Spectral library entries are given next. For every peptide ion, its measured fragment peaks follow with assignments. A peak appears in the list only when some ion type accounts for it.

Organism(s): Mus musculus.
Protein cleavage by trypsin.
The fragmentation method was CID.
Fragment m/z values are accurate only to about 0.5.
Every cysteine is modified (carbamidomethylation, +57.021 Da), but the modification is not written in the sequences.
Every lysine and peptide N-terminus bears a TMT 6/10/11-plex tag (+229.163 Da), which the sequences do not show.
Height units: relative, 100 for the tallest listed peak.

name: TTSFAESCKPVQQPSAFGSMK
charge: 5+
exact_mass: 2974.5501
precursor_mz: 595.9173
mz_values: [962.3, 753.6, 736.0, 655.8, 507.1, 377.1, 376.1]
intensity_values: [18, 88, 100, 58, 16, 13, 84]
ann: ["b13²⁺", "y12²⁺", "b9²⁺", "y10²⁺", "y2", "y1 M+1", "y1"]
Match probability: 0.99

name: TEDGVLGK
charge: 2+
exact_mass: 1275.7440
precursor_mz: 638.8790
mz_values: [901.2, 844.2, 817.2, 731.1, 703.2, 702.2, 632.3, 629.8, 604.3, 576.1, 575.1, 546.1, 460.2, 433.2, 376.2]
intensity_values: [7, 18, 19, 13, 17, 100, 17, 93, 6, 11, 100, 18, 21, 19, 19]
ann: ["b7", "b6", "y6", "b5", "y5 M+1", "y5", "b4", "precursor-H2O²⁺", "a4", "b3 M+1", "b3", "y3", "b2", "y2", "y1"]
Match probability: 0.99

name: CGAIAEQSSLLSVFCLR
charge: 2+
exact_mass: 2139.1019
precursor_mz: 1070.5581
mz_values: [1693.7, 1528.7, 1509.6, 1438.6, 1359.5, 1309.6, 1246.4, 1181.4, 1047.4, 1046.4, 1008.4, 1007.3, 959.3, 895.3, 894.3, 832.3, 831.2, 781.3, 703.2, 702.2, 694.2, 632.4, 631.2, 603.1, 595.2, 519.1, 518.2, 490.2, 447.2, 390.2]
intensity_values: [27, 44, 57, 37, 37, 45, 21, 34, 30, 39, 21, 26, 34, 25, 44, 50, 82, 63, 29, 55, 22, 39, 100, 25, 38, 35, 86, 31, 42, 31]
ann: ["y15", "b13-NH3", "y13", "y12", "b11", "y11", "b10", "y10", "b8 M+1", "b8", "y8 M+1", "y8", "b7", "y7 M+1", "y7", "b6 M+1", "b6", "y6", "b5 M+1", "b5", "y5", "b4 M+1", "b4", "a4", "y4", "b3 M+1", "b3", "a3", "b2", "b1"]
Match probability: 0.99

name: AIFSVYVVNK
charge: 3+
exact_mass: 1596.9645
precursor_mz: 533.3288
mz_values: [1010.4, 1009.4, 910.3, 748.2, 747.2, 688.3, 590.4, 589.3, 572.2, 555.0, 527.5, 505.4, 491.3, 490.2, 474.2, 473.1, 455.9, 426.2, 377.2, 376.3, 273.0]
intensity_values: [3, 5, 7, 3, 5, 3, 10, 23, 7, 90, 24, 100, 13, 48, 2, 6, 22, 4, 2, 17, 2]
ann: ["b7 M+1", "b7", "b6", "b5 M+1", "b5", "y4", "y3 M+1", "y3", "y3-NH3", "b8²⁺", "precursor-H2O³⁺", "b7²⁺", "y2 M+1", "y2", "y2-NH3 M+1", "y2-NH3", "b6²⁺", "y5²⁺", "y1 M+1", "y1", "a1"]
Match probability: 0.99

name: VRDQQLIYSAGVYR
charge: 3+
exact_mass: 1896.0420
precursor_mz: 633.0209
mz_values: [928.4, 815.2, 780.5, 730.9, 702.4, 652.2, 627.0, 623.4, 565.3, 541.7, 494.2, 485.3, 428.7, 300.8]
intensity_values: [47, 70, 55, 100, 16, 40, 76, 80, 29, 61, 20, 63, 23, 49]
ann: ["y8", "y7", "b12²⁺", "b11²⁺", "b10²⁺", "y6", "precursor-H2O³⁺", "b8²⁺", "y5", "b7²⁺", "y4", "b2", "b5²⁺", "b3²⁺"]
Match probability: 0.99